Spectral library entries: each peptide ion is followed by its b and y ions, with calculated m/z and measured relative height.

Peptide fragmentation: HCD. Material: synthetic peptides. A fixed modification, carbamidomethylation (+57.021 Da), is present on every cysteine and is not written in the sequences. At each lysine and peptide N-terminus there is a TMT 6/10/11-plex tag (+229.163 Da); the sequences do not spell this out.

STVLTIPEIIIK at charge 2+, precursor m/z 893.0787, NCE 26
BEGIN PEAKS
mass=317.2022;height=6.0 "b1"
mass=376.2757;height=19.0 "y1"
mass=418.2499;height=5.0 "b2"
mass=489.3598;height=11.0 "y2"
mass=517.3184;height=17.0 "b3"
mass=602.4438;height=8.0 "y3"
mass=630.4024;height=22.0 "b4"
mass=715.5280;height=5.0 "y4"
mass=731.4501;height=23.0 "b5"
mass=844.5341;height=74.0 "b6"
mass=941.6233;height=100.0 "y6"
mass=1054.7074;height=12.0 "y7"
mass=1070.6295;height=4.0 "b8"
mass=1155.7550;height=15.0 "y8"
mass=1183.7135;height=4.0 "b9"
mass=1268.8391;height=12.0 "y9"
mass=1296.7976;height=4.0 "b10"
mass=1409.8817;height=6.0 "b11"
mass=1468.9552;height=3.0 "y11"
END PEAKS

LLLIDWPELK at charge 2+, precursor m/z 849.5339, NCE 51
BEGIN PEAKS
mass=343.2543;height=100.0 "b1"
mass=376.2757;height=18.0 "y1"
mass=456.3383;height=62.0 "b2"
mass=489.3598;height=10.0 "y2"
mass=569.4224;height=21.0 "b3"
mass=618.4024;height=3.0 "y3"
mass=682.5065;height=3.0 "b4"
mass=715.4551;height=8.0 "y4"
mass=797.5334;height=9.0 "b5"
END PEAKS

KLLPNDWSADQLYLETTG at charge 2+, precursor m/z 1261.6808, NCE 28
BEGIN PEAKS
mass=177.0870;height=2.0 "y2"
mass=278.1347;height=4.0 "y3"
mass=407.1772;height=3.0 "y4"
mass=520.2613;height=4.0 "y5"
mass=587.4281;height=7.0 "b1"
mass=683.3246;height=7.0 "y6"
mass=700.5121;height=9.0 "b2"
mass=742.4373;height=5.0 "b9^2"
mass=796.4087;height=2.0 "y7"
mass=799.9507;height=38.0 "b10^2"
mass=813.5963;height=38.0 "b3"
mass=863.9800;height=63.0 "b11^2"
mass=920.5221;height=100.0 "b12^2"
mass=924.4673;height=3.0 "y8"
mass=1002.0538;height=95.0 "b13^2"
mass=1024.6919;height=2.0 "b5"
mass=1058.5958;height=61.0 "b14^2"
mass=1123.1171;height=76.0 "b15^2"
mass=1139.7189;height=27.0 "b6"
mass=1173.6409;height=25.0 "b16^2"
mass=1224.1648;height=7.0 "b17^2"
mass=1325.7982;height=6.0 "b7"
mass=1383.6427;height=2.0 "y12"
mass=1412.8302;height=3.0 "b8"
mass=1483.8673;height=3.0 "b9"
mass=1598.8943;height=5.0 "b10"
mass=1709.7654;height=1.0 "y15"
mass=1726.9529;height=2.0 "b11"
mass=1840.0369;height=3.0 "b12"
END PEAKS

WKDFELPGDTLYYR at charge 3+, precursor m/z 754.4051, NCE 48
BEGIN PEAKS
mass=175.1190;height=74.0 "y1"
mass=338.1823;height=17.0 "y2"
mass=387.2574;height=8.0 "b2^2"
mass=416.2495;height=21.0 "b1"
mass=444.7708;height=100.0 "b3^2"
mass=501.2456;height=9.0 "y3"
mass=518.3051;height=11.0 "b4^2"
mass=582.8263;height=33.0 "b5^2"
mass=614.3297;height=6.0 "y4"
mass=639.3683;height=8.0 "b6^2"
mass=715.3774;height=34.0 "y5"
mass=773.5074;height=1.0 "b2"
mass=773.9189;height=4.0 "b9^2"
mass=830.4043;height=2.0 "y6"
mass=887.4258;height=5.0 "y7"
mass=984.4785;height=9.0 "y8"
mass=1035.6028;height=2.0 "b4"
mass=1097.5626;height=3.0 "y9"
mass=1164.6454;height=4.0 "b5"
mass=1373.6736;height=2.0 "y11"
END PEAKS

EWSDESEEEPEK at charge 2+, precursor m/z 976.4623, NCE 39
BEGIN PEAKS
mass=359.2128;height=86.0 "b1"
mass=376.2757;height=67.0 "y1"
mass=505.3183;height=6.0 "y2"
mass=545.2921;height=24.0 "b2"
mass=602.3711;height=100.0 "y3"
mass=632.3242;height=11.0 "b3"
mass=731.4137;height=14.0 "y4"
mass=747.3511;height=47.0 "b4"
mass=860.4563;height=10.0 "y5"
mass=876.3937;height=15.0 "b5"
mass=963.4257;height=9.0 "b6"
mass=989.4989;height=4.0 "y6"
mass=1076.5309;height=8.0 "y7"
mass=1092.4683;height=12.0 "b7"
mass=1205.5735;height=8.0 "y8"
mass=1221.5109;height=19.0 "b8"
mass=1320.6005;height=3.0 "y9"
mass=1350.5535;height=18.0 "b9"
mass=1407.6324;height=5.0 "y10"
mass=1576.6488;height=1.0 "b11"
mass=1593.7118;height=3.0 "y11"
END PEAKS

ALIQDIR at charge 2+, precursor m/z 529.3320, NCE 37
BEGIN PEAKS
mass=175.1190;height=16.0 "y1"
mass=288.2030;height=100.0 "y2"
mass=301.2073;height=11.0 "b1"
mass=414.2914;height=17.0 "b2"
mass=527.3754;height=14.0 "b3"
mass=644.3726;height=1.0 "y5"
mass=655.4340;height=7.0 "b4"
mass=757.4567;height=3.0 "y6"
mass=770.4610;height=60.0 "b5"
END PEAKS

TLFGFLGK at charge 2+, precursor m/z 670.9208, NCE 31
BEGIN PEAKS
mass=331.2179;height=70.0 "b1"
mass=376.2757;height=19.0 "y1"
mass=433.2972;height=59.0 "y2"
mass=444.3019;height=84.0 "b2"
mass=546.3813;height=48.0 "y3"
mass=591.3704;height=67.0 "b3"
mass=648.3918;height=33.0 "b4"
mass=693.4497;height=29.0 "y4"
mass=750.4711;height=100.0 "y5"
mass=795.4603;height=47.0 "b5"
mass=897.5396;height=93.0 "y6"
mass=908.5443;height=38.0 "b6"
mass=965.5658;height=13.0 "b7"
mass=1010.6236;height=55.0 "y7"
END PEAKS

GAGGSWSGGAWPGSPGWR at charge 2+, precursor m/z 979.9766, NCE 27
BEGIN PEAKS
mass=175.1190;height=29.0 "y1"
mass=287.1917;height=13.0 "b1"
mass=358.2288;height=26.0 "b2"
mass=415.2502;height=11.0 "b3"
mass=472.2717;height=13.0 "b4"
mass=515.2725;height=40.0 "y4"
mass=559.3038;height=20.0 "b5"
mass=602.3045;height=8.0 "y5"
mass=659.3260;height=5.0 "y6"
mass=745.3831;height=23.0 "b6"
mass=756.3787;height=100.0 "y7"
mass=832.4151;height=20.0 "b7"
mass=889.4365;height=9.0 "b8"
mass=942.4581;height=24.0 "y8"
mass=946.4580;height=14.0 "b9"
mass=1013.4952;height=5.0 "y9"
mass=1017.4951;height=45.0 "b10"
mass=1070.5166;height=4.0 "y10"
mass=1127.5381;height=14.0 "y11"
mass=1203.5745;height=67.0 "b11"
mass=1214.5702;height=15.0 "y12"
mass=1400.6494;height=7.0 "y13"
mass=1444.6807;height=12.0 "b14"
mass=1601.7244;height=5.0 "y16"
END PEAKS

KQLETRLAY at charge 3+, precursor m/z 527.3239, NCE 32
BEGIN PEAKS
mass=182.0812;height=40.4 "y1"
mass=253.1183;height=17.3 "y2"
mass=294.2177;height=32.7 "b1^2"
mass=358.2470;height=28.9 "b2^2"
mass=414.7890;height=32.7 "b3^2"
mass=479.3103;height=100.0 "b4^2"
mass=529.8342;height=25.0 "b5^2"
mass=607.8847;height=11.5 "b6^2"
mass=623.3511;height=63.5 "y5"
mass=752.3937;height=23.1 "y6"
mass=865.4778;height=25.0 "y7"
mass=993.5364;height=42.3 "y8"
END PEAKS

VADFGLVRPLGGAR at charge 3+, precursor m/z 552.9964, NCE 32
BEGIN PEAKS
mass=175.1190;height=12.0 "y1"
mass=285.6715;height=4.0 "y6^2"
mass=329.2386;height=5.0 "b1"
mass=360.1990;height=4.0 "y4"
mass=400.2757;height=2.0 "b2"
mass=413.2563;height=2.0 "y8^2"
mass=473.2831;height=1.0 "y5"
mass=498.3091;height=1.0 "y10^2"
mass=515.3027;height=51.0 "b3"
mass=544.3267;height=16.0 "b8^2"
mass=570.3358;height=27.0 "y6"
mass=571.8433;height=100.0 "y11^2"
mass=629.3568;height=2.0 "y12^2"
mass=649.3951;height=2.0 "b10^2"
mass=662.3711;height=2.0 "b4"
mass=664.8753;height=10.0 "y13^2"
mass=677.9059;height=3.0 "b11^2"
mass=706.4166;height=8.0 "b12^2"
mass=719.3926;height=16.0 "b5"
mass=741.9351;height=17.0 "b13^2"
mass=832.4766;height=13.0 "b6"
mass=931.5450;height=3.0 "b7"
END PEAKS

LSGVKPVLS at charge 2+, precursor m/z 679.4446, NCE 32
BEGIN PEAKS
mass=219.1339;height=2.0 "y2"
mass=343.2543;height=23.0 "b1"
mass=415.2551;height=6.0 "y4"
mass=430.2863;height=8.0 "b2"
mass=472.3207;height=53.0 "b5^2"
mass=487.3078;height=5.0 "b3"
mass=520.8470;height=4.0 "b6^2"
mass=570.3813;height=74.0 "b7^2"
mass=586.3762;height=10.0 "b4"
mass=626.9233;height=100.0 "b8^2"
mass=772.5130;height=9.0 "y5"
mass=871.5814;height=1.0 "y6"
mass=928.6029;height=5.0 "y7"
mass=943.6341;height=7.0 "b5"
mass=1015.6349;height=16.0 "y8"
END PEAKS

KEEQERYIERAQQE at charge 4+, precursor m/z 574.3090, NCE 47
BEGIN PEAKS
mass=148.0604;height=49.3 "y1"
mass=276.1190;height=15.1 "y2"
mass=294.2177;height=19.2 "b1^2"
mass=358.7390;height=54.8 "b2^2"
mass=420.2434;height=58.9 "b6^3"
mass=423.2603;height=100.0 "b3^2"
mass=474.5978;height=23.3 "b7^3"
mass=487.2896;height=84.9 "b4^2"
mass=512.2925;height=19.2 "b8^3"
mass=551.8109;height=60.3 "b5^2"
mass=555.3067;height=57.5 "b9^3"
mass=587.4281;height=13.7 "b1"
mass=596.8071;height=16.4 "y9^2"
mass=607.3404;height=34.3 "b10^3"
mass=629.8615;height=11.0 "b6^2"
mass=631.3158;height=49.3 "y5"
mass=725.3577;height=12.3 "y11^2"
mass=760.3584;height=31.5 "y6"
mass=832.4564;height=28.8 "b9^2"
mass=873.4424;height=43.8 "y7"
mass=1036.5059;height=37.0 "y8"
END PEAKS

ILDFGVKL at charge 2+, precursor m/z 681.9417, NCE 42
BEGIN PEAKS
mass=343.2543;height=75.0 "b1"
mass=456.3383;height=26.0 "b2"
mass=489.3598;height=44.0 "y2"
mass=571.3653;height=100.0 "b3"
mass=588.4282;height=9.0 "y3"
mass=616.3943;height=5.0 "b7^2"
mass=645.4497;height=22.0 "y4"
mass=718.4337;height=17.0 "b4"
mass=775.4551;height=33.0 "b5"
mass=792.5181;height=36.0 "y5"
mass=874.5236;height=15.0 "b6"
mass=907.5450;height=19.0 "y6"
mass=1020.6291;height=18.0 "y7"
END PEAKS

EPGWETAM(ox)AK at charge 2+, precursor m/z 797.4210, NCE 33
BEGIN PEAKS
mass=359.2128;height=100.0 "b1"
mass=376.2757;height=13.0 "y1"
mass=447.3128;height=11.0 "y2"
mass=456.2656;height=3.0 "b2"
mass=513.2870;height=5.0 "b3"
mass=594.3483;height=5.0 "y3"
mass=618.3182;height=24.0 "y9^2"
mass=665.3854;height=4.0 "y4"
mass=699.3663;height=7.0 "b4"
mass=766.4330;height=12.0 "y5"
mass=828.4089;height=8.0 "b5"
mass=895.4756;height=4.0 "y6"
mass=929.4566;height=2.0 "b6"
mass=1000.4937;height=3.0 "b7"
mass=1081.5549;height=1.0 "y7"
mass=1138.5764;height=1.0 "y8"
mass=1147.5292;height=1.0 "b8"
mass=1218.5663;height=1.0 "b9"
mass=1235.6292;height=16.0 "y9"
END PEAKS